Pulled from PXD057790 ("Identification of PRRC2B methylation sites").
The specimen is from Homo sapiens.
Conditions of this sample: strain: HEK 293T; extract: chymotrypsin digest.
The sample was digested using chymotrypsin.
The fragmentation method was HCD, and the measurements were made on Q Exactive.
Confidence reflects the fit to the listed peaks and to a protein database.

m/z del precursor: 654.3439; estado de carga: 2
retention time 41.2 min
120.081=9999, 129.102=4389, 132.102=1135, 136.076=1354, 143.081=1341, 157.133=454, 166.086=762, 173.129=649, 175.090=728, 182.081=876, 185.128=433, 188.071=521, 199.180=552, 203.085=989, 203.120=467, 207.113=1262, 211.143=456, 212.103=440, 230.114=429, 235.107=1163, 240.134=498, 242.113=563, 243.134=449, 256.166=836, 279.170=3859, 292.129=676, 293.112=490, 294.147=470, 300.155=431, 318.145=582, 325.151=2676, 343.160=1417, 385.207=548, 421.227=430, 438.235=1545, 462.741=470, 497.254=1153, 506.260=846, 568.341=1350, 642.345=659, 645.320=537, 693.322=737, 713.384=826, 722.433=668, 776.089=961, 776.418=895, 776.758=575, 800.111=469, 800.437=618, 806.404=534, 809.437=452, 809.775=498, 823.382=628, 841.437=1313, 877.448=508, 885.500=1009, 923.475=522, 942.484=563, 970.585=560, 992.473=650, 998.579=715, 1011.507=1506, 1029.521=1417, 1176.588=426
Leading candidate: AALEKEAQTSFL
Match probability: 0.99
Formula: C58H94N14O20
Monoisotopic mass: 1306.6769 Da
Error: -2.8 ppm
Matched intensity: 48%
Backbone bonds with an ion: 9 of 11
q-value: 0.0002
Source protein: ATP-dependent RNA helicase DDX1 (DDX1, Q92499)
Residues: 716-727
Measured neutral mass: 1306.673 Da
Annotated peaks: 132.102 y1 | 279.170 y2 | 923.475 y8 | 143.081 b2 | 256.166 b3 | 385.207 b4 | 642.345 b6 | 713.384 b7 | 841.437 b8 | 421.227 b8^2 | 942.484 b9 | 1029.521 b10 | 1176.588 b11 | 462.741 b9-18^2 | 1011.507 b10-18 | 506.260 b10-18^2 | 157.133 internal AL-28 | 185.128 internal AL | 207.113 internal SF-28 | 212.103 internal QT-18 | 230.114 internal QT | 235.107 internal SF | 243.134 internal LE | 120.081 imm. F